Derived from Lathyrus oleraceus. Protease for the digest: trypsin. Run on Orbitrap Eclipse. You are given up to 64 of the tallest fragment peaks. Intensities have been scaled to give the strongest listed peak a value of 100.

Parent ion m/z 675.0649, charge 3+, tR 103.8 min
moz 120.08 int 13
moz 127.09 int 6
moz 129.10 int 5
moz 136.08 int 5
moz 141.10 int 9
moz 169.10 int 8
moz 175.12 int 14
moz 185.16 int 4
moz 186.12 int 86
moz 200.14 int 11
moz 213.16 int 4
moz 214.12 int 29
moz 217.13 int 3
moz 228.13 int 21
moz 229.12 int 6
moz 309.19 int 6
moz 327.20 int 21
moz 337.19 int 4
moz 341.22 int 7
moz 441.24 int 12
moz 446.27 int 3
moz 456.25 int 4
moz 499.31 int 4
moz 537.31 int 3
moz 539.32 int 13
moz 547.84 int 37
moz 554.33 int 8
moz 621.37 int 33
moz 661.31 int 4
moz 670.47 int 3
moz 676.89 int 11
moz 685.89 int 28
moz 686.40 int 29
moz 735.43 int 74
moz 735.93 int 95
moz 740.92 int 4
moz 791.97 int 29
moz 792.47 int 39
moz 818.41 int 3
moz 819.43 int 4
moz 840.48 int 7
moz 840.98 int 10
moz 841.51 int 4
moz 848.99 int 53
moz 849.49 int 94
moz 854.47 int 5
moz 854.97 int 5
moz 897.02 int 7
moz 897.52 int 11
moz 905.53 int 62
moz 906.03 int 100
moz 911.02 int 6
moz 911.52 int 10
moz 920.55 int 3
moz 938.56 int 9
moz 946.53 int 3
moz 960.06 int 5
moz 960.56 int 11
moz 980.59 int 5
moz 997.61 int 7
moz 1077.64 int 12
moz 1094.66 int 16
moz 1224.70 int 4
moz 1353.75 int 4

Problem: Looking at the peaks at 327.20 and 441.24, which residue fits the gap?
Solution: Delta = 114.04; match: asparagine (N) (residue mass 114.04).

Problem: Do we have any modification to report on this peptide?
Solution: No, none to report.

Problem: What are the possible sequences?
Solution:
  NVLNIVEFPPTEIILRR	firm, 99%

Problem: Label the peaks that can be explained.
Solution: 120.08 is immonium F, 175.12 is y1, 185.16 is int(VL-CO), 186.12 is a2, 200.14 is int(LN-CO), 213.16 is int(VL), 214.12 is b2, 228.13 is int(LN), 229.12 is int(VE), 309.19 is b3-H2O, 327.20 is b3, 341.22 is int(LNI), 441.24 is b4, 456.25 is int(NIVE), 499.31 is y8^2, 537.31 is b5-NH3, 539.32 is y9-NH3^2, 547.84 is y9^2, 554.33 is b5, 621.37 is y10^2, 670.47 is y5, 676.89 is y11-H2O^2, 685.89 is y11^2, 686.40 is y11^2 iso1, 735.43 is y12^2, 735.93 is y12^2 iso1, 791.97 is y13^2, 792.47 is y13^2 iso1, 840.48 is y14-NH3^2, 840.98 is y14-NH3^2 iso1, 848.99 is y14^2, 849.49 is y14^2 iso1, 897.02 is y15-NH3^2, 897.52 is y15-NH3^2 iso1, 905.53 is y15^2, 906.03 is y15^2 iso1, 980.59 is y8-NH3, 997.61 is y8, 1077.64 is y9-NH3, 1094.66 is y9, 1224.70 is y10-NH3, 1353.75 is y11-NH3

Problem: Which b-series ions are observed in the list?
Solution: b2, b3, b4 and b5.